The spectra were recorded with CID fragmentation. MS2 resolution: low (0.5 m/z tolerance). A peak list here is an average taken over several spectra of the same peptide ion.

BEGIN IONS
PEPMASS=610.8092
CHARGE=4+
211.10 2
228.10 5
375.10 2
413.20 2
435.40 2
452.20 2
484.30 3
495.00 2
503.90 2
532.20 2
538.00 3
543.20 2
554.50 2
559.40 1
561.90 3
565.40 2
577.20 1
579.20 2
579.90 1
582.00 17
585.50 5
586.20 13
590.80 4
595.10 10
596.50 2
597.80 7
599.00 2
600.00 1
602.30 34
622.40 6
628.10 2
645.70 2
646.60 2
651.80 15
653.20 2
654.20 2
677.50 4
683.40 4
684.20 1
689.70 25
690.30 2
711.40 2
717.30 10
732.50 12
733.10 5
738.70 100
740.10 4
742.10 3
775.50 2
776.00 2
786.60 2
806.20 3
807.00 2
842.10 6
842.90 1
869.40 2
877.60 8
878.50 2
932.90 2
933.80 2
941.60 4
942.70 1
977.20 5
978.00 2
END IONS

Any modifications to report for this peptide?
Yes, the peptide carries oxidation on M3.

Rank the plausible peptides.
#1 VQM[Oxidation]LAQAAEEHPLHGGTGIAHTR	0.99

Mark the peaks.
738.70 is y21^3, 689.70 is y20^3, 651.80 is y19^3, 732.50 is y21-18^3, 877.60 is y17^2, 842.10 is y16^2, 977.20 is y19^2, 228.10 is b2, 677.50 is y13^2, 484.30 is y4, 742.10 is y14^2, 211.10 is b2-17, 503.90 is y10^2, 435.40 is y9^2

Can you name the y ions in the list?
y4, y9, y10, y13, y14, y16, y17, y19, y20 and y21.